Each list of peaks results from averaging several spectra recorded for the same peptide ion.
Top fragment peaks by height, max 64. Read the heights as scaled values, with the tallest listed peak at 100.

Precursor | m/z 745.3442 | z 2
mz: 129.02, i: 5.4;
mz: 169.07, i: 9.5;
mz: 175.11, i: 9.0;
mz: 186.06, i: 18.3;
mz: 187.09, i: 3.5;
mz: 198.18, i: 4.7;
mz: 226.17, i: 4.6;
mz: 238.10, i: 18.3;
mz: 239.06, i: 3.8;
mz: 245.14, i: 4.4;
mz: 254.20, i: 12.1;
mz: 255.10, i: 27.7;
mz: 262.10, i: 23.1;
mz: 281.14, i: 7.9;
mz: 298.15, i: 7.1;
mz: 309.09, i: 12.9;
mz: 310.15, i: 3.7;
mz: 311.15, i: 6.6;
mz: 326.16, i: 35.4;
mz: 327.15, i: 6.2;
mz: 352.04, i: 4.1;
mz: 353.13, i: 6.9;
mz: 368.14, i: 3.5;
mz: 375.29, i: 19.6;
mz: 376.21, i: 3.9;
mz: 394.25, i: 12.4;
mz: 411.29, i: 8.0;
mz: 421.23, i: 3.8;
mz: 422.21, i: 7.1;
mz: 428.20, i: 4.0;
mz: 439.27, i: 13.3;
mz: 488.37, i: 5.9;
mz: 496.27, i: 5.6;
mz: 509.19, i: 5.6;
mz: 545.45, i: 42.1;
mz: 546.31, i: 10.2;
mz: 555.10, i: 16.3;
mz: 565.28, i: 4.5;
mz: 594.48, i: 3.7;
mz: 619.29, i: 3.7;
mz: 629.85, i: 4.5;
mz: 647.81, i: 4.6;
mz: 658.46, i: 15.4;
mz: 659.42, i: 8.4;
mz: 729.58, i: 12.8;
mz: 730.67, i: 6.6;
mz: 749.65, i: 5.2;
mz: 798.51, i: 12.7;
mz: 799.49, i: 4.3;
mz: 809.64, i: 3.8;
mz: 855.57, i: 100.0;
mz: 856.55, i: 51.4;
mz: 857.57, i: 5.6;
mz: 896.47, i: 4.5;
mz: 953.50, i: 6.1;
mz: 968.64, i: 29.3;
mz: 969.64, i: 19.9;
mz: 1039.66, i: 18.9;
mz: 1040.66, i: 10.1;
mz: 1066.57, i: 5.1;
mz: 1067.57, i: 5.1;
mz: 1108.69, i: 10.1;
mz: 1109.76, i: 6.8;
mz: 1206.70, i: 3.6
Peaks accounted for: 169.07 b2-NH3; 175.11 y1; 186.06 b2; 245.14 y2-NH3; 255.10 b3-H3PO4; 262.10 y2; 326.16 b4-H3PO4; 353.13 b3; 375.29 y3; 376.21 y3 M+1; 439.27 b5-H3PO4; 488.37 y4; 496.27 b6-H3PO4; 509.19 a5; 545.45 y5; 546.31 y5 M+1; 658.46 y6; 659.42 y6 M+1; 729.58 y7; 730.67 y7 M+1; 798.51 y8-H3PO4; 799.49 y8-H3PO4 M+1; 855.57 y9-H3PO4; 856.55 y9-H3PO4 M+1; 896.47 y8; 953.50 y9; 968.64 y10-H3PO4; 969.64 y10-H3PO4 M+1; 1039.66 y11-H3PO4; 1040.66 y11-H3PO4 M+1; 1066.57 y10; 1206.70 y12-H3PO4
Shortlist:
  GQS[Phospho]ALGS[Phospho]ALGLISR, probability 99%
PTMs: phosphorylation on S3 and phosphorylation on S7; Chemical formula: C56H102N18O25P2; Stretches of unproven order: G1-Q2

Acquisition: The sample under study is from Zea mays. Fragmentation was done with HCD. Expect fragment mass errors of up to 0.5 m/z.